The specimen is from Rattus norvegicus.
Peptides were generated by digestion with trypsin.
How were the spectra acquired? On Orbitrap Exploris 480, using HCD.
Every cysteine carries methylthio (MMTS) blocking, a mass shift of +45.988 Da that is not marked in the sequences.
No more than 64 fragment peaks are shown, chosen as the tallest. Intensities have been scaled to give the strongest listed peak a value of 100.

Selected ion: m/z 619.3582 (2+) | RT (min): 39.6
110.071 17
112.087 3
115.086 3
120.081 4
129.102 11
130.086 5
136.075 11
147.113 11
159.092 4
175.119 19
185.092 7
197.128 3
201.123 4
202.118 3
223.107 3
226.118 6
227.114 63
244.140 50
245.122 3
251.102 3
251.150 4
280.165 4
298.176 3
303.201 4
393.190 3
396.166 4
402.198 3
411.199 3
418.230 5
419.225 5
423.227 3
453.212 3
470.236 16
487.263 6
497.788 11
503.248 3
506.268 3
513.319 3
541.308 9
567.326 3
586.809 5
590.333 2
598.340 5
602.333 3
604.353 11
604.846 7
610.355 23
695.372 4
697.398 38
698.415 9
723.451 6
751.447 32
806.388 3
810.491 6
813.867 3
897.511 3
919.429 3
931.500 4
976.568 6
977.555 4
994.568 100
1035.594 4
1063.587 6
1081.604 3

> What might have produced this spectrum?
- SRPSLPLPQSR - 99%

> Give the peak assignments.
- y9, 994.568
- b2-NH3, 227.114
- b2, 244.140
- y6, 697.398
- b7, 751.447
- p-H2O++, 610.355
- y1, 175.119
- y4-NH3, 470.236
- y9++, 497.788
- b5, 541.308
- internal-PS, 185.092
- internal-PQ, 226.118
- b9, 976.568
- y7, 810.491
- a7, 723.451
- b10, 1063.587
- y4, 487.263
- internal-PSL-H2O, 280.165
- internal-SL, 201.123
- a10, 1035.594
- y10-NH3++, 567.326
- internal-PSL, 298.176
- y8, 897.511
- y2-NH3, 245.122
- immonium R-NH3, 112.087
- b4-NH3, 411.199

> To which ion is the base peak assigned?
m/z 994.568: y9, the last 9 residues (PSLPLPQSR), charge 1+.

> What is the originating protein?
Fructose-1,6-bisphosphatase 1 (Fbp1, P19112), residues 339 to 349.

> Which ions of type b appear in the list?
b2, b5, b7, b9 and b10.

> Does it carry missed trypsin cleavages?
None were missed.